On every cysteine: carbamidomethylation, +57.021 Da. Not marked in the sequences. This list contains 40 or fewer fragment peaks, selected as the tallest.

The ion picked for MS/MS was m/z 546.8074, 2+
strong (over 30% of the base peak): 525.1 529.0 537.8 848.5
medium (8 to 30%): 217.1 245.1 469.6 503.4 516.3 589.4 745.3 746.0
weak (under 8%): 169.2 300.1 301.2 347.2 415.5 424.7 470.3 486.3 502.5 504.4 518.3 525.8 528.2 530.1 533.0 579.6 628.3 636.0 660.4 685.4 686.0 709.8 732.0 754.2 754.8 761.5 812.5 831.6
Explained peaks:
* 347.2 = y3 +SIK
* 518.3 = y4 +K(+43.01)
* 589.4 = y5 +A
* 660.4 = y6 +A
* 761.5 = y7 +T
* 848.5 = y8 +S
* 424.7 = y8^2+
* 245.1 = b2 +IM
* 486.3 = b5-18
* 217.1 = a2
* 537.8 = prec-18^2+
Peptide: IMSTAAK(+43.01)SIK, high, 90%
Modifications: carbamylation on K7
Formula: C46H85N13O15S
Calculated mass: 1091.6009 Da
Precursor error: -0.6 ppm
Explained intensity: 49%
Stretches of unproven order: I1-M2, S8-K10

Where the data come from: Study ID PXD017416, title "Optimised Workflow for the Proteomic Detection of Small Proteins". In terms of species, the sample is from Bacillus subtilis subsp. subtilis str. 168. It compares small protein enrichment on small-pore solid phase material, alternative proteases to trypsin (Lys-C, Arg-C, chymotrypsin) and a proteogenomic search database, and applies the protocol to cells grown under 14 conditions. Sample details: strain: 168 trp+; material: cells; extract: Lys-C digest; method: LTQ Orbitrap Elite, CID. Cleaved with trypsin. Fragmented using CID. The fragment scans are low resolution (about ±0.5 m/z).